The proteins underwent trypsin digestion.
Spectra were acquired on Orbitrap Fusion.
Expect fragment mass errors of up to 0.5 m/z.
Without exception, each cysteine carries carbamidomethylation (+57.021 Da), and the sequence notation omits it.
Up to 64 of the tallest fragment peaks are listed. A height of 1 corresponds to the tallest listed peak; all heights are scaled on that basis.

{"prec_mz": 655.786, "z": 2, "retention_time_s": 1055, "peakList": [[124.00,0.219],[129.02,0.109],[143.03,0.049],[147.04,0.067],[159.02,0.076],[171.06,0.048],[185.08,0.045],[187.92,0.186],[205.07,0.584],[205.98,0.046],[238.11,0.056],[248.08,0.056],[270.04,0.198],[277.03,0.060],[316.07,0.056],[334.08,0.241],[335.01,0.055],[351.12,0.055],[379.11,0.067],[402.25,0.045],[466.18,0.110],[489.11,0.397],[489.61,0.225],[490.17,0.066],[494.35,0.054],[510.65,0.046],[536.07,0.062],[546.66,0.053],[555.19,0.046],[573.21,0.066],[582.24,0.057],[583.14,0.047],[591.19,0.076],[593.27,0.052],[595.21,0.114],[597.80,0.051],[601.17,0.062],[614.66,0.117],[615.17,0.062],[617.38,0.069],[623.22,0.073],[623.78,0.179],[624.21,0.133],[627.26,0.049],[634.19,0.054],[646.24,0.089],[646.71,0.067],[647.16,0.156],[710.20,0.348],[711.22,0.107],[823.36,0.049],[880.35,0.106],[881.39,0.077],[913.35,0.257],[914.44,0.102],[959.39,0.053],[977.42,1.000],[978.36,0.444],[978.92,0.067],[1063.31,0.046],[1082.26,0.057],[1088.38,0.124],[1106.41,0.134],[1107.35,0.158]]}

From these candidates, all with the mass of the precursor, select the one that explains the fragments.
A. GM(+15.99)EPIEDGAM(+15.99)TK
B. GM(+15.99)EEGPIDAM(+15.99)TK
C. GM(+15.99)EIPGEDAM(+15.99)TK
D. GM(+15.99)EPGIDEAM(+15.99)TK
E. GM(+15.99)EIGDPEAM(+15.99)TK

Choice D, GM(+15.99)EPGIDEAM(+15.99)TK. The matched b and y ions number 11 for A, 11 for B, 12 for C, 15 for D and 11 for E.

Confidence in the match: very high, 99%
Fragment matches:
y1: 147.04
y2: 248.08
y4: 466.18
y5: 595.21
y6: 710.20
y7: 823.36
y8: 880.35
y9: 977.42
y9^2+: 489.11
y10: 1106.41
y11^2+: 627.26
b2: 205.07
b3: 334.08
b6: 601.17
b10: 1063.31
y1-H2O: 129.02
y9-H2O: 959.39
y10-H2O: 1088.38
b3-H2O: 316.07
a6: 573.21
parent-H2O^2+: 646.71
y6 isotope: 711.22
y9 isotope: 978.36